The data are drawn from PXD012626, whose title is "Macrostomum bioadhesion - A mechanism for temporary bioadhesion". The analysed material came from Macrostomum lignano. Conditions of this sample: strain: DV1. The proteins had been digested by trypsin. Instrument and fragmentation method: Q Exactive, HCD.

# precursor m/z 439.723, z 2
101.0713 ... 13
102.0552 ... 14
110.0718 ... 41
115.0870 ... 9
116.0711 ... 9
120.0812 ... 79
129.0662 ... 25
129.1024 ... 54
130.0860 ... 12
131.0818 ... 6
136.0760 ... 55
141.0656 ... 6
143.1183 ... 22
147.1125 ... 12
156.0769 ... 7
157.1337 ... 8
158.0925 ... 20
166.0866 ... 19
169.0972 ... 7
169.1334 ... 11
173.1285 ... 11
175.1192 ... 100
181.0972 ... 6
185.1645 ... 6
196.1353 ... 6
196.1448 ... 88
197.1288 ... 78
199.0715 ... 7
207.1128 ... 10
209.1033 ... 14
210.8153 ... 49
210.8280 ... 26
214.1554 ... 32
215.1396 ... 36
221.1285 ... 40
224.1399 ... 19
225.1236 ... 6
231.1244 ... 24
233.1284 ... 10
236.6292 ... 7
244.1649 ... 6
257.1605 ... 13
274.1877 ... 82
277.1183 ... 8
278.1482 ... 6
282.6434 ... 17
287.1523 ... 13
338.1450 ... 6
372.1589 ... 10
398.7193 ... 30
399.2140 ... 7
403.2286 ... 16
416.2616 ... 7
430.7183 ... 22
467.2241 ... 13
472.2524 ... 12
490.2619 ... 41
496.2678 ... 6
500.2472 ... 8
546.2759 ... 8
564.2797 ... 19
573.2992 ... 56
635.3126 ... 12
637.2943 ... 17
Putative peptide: QLM[+15.9949]SEVR
Confidence in the match: favoured, 70%
Alternatives: QIM[+15.9949]SEVR - outside chance, 25%
Ions assigned (best match):
y1: 175.1192
y2: 274.1877
y3: 403.2286
y4: 490.2619
y5: 637.2943
y1-NH3: 158.0925
y2-NH3: 257.1605
y4-H2O: 472.2524
y4-H2O++: 236.6292
y5-CH4SO: 573.2992
b2-H2O: 224.1399
b2-NH3: 225.1236
b3-NH3: 372.1589
a1: 101.0713
a2: 214.1554
parent-H2O++: 430.7183
imm(E): 102.0552